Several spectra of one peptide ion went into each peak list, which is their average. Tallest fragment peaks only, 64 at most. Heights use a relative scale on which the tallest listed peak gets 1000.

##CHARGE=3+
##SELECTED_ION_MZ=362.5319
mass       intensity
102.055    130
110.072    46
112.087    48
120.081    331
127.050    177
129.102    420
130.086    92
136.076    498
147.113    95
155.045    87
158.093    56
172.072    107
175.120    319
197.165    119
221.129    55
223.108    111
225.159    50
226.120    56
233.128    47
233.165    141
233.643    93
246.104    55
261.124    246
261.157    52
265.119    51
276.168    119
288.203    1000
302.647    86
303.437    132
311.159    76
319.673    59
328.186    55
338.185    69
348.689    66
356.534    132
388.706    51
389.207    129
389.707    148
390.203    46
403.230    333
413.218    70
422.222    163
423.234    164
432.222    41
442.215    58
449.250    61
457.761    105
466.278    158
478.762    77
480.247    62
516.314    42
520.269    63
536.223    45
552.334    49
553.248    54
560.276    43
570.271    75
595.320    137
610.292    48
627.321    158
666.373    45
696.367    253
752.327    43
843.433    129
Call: GNNRQIDIR - almost certain, 99%
Mods: none
Explained intensity: 30%
Backbone bonds with an ion: 6 of 8
Order not shown by the fragments: G1-N2, N3-R4
Peak assignments:
112.087 immonium R-NH3
155.045 b2-NH3
158.093 y1-NH3
172.072 b2
175.120 y1
288.203 y2
356.534 prec-H2O^3
403.230 y3
442.215 b4
449.250 y7-NH3^2
457.761 y7^2
516.314 y4
553.248 b5-NH3
570.271 b5

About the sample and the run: The sample originates from Escherichia coli. Precursor fragmentation: HCD.